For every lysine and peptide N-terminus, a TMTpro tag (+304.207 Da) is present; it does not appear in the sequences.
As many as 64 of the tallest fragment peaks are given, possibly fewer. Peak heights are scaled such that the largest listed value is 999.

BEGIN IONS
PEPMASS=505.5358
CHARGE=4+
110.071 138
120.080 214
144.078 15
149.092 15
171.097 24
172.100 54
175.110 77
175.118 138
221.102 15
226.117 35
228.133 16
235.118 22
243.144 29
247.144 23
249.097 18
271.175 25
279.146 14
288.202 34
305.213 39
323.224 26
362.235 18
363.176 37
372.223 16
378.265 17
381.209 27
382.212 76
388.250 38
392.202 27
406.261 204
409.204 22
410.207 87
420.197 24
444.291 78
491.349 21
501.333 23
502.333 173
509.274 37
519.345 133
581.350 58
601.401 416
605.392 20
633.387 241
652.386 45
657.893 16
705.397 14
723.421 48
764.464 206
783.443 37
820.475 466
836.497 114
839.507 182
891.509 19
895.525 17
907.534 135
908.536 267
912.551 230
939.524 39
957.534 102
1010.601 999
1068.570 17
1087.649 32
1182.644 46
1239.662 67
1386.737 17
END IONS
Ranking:
  TLNFGPQHPAAHGVLR	99%
Elemental formula: C85[13C]7H144N26[15N]2O23
Monoisotopic mass: 2018.1135 Da
Precursor mass error: +0.3 ppm
Bonds covered: 13 of 15
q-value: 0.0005
Species: Mus musculus
Neutral mass: 2018.114 Da
Fragment matches:
175.118  y1
288.202  y2
444.291  y4
581.350  y5
652.386  y6
723.421  y7
820.475  y8
957.534  y9
1182.644  y11
1239.662  y12
1386.737  y13
406.261  b1
519.345  b2
633.387  b3
271.175  y2-NH3
1068.570  y10-NH3
501.333  b2-H2O
378.265  a1
491.349  a2
605.392  a3
363.176  int PQH
420.197  int GPQH
110.071  imm. H
120.080  imm. F
305.213  tag ion

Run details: Biological source: Mus musculus. Sample conditions: strain: C57BL/6J; genotype: wild type; mixed in run: ages 6, 15, 24 and 30 months. Digestion was done with trypsin. Instrument of acquisition: Orbitrap Fusion Lumos.